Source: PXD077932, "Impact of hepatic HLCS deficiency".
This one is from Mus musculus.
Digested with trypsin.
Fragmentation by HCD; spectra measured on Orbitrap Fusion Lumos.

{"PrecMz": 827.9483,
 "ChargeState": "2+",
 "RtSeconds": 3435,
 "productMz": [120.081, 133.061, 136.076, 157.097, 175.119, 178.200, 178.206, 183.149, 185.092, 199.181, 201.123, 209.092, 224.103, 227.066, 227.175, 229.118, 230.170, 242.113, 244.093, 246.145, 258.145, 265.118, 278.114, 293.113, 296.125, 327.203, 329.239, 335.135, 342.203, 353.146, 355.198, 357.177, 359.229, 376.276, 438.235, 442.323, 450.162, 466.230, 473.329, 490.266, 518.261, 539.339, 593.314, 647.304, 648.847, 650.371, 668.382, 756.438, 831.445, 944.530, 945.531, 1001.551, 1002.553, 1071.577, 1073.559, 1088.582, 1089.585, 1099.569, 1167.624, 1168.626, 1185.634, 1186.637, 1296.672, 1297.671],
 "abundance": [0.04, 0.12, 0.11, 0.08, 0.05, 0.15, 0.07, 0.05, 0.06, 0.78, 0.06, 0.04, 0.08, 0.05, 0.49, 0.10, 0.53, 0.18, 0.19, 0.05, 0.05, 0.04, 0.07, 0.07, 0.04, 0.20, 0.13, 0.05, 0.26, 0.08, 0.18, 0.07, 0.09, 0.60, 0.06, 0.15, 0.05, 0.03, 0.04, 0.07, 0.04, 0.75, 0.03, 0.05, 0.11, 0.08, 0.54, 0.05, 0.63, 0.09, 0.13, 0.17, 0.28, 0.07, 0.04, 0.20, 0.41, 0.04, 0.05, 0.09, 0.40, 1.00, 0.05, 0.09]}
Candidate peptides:
- LLDQPSGLYEYK[+229.1629] (near certain)
Modifications: a TMT 6/10/11-plex tag on K12 | Share of listed intensity explained: 63% | Bonds covered: 10 of 11 | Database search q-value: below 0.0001 | Organism: Mus musculus
Fragment ions: 136.076 (Imm-Y), 157.097 (internal-PS-CO), 185.092 (internal-PS), 199.181 (a2), 201.123 (internal-LD-CO), 224.103 (internal-PSG-H2O), 227.175 (b2), 229.118 (internal-LD), 230.170 (cleaved tag), 242.113 (internal-PSG), 244.093 (internal-DQ), 258.145 (internal-SGL), 265.118 (internal-YE-CO), 293.113 (internal-YE), 342.203 (b3), 355.198 (internal-PSGL), 357.177 (internal-LDQ), 376.276 (y1), 518.261 (internal-PSGLY), 539.339 (y2), 647.304 (internal-PSGLYE), 650.371 (y3-H2O), 668.382 (y3), 831.445 (y4), 944.530 (y5), 1001.551 (y6), 1088.582 (y7), 1167.624 (y8-H2O), 1185.634 (y8), 1296.672 (y9-NH3)